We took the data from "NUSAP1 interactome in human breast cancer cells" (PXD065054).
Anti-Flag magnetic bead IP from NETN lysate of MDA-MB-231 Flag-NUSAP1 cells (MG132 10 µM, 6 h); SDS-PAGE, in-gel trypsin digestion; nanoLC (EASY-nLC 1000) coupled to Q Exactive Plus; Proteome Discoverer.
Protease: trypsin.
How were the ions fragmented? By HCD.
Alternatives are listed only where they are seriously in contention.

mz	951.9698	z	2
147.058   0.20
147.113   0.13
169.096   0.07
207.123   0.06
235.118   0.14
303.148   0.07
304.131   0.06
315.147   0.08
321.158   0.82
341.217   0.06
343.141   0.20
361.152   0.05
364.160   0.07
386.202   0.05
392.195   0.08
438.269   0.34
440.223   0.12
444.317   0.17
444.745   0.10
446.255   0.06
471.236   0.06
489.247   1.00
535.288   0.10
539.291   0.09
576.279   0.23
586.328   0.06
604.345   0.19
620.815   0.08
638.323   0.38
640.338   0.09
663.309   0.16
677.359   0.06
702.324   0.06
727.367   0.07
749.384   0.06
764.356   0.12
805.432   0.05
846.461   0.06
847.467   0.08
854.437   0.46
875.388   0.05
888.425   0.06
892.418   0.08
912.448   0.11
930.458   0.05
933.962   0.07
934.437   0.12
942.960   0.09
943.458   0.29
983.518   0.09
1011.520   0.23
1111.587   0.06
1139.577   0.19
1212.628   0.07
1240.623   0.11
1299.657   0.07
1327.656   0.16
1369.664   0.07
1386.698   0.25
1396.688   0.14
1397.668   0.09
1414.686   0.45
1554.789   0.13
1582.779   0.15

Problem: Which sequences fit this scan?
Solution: {"RGPEVTSQGVQTSSPAC[Propionamide]K": "90%"}

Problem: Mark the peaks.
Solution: 489.25 is y4, 321.16 is y2, 1414.69 is b14, 943.46 is parent-NH3 2+, 1386.70 is a14, 576.28 is y5, 1011.52 is b10, 343.14 is internal PAC[Propionamide], 1139.58 is b11, 663.31 is y6, 1327.66 is b13, 1582.78 is b16, 1396.69 is b14-H2O, 1554.79 is a16, 147.11 is y1, 764.36 is y7, 440.22 is b4, 1240.62 is b12, 912.45 is b9, 983.52 is a10, 640.34 is b6, 942.96 is parent-H2O 2+, 1397.67 is b14-NH3, 539.29 is b5, 392.20 is y3, 620.82 is b12 2+, 892.42 is y8, 303.15 is y2-H2O, 1299.66 is a13, 727.37 is b7, 1212.63 is a12, 169.10 is internal PA, 471.24 is y4-H2O, 1111.59 is a11, 304.13 is y2-NH3, 875.39 is y8-NH3, 386.20 is internal GVQT

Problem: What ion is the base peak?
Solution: The signal at m/z 489.247 corresponds to y4, namely the last 4 residues (PACK), charge 1+.

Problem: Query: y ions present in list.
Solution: y1, y2, y3, y4, y5, y6, y7 and y8.

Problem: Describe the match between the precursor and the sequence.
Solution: Calculated m/z: 951.9705; error: -0.8 ppm.

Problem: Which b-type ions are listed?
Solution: b4, b5, b6, b7, b9, b10, b11, b12, b13, b14 and b16.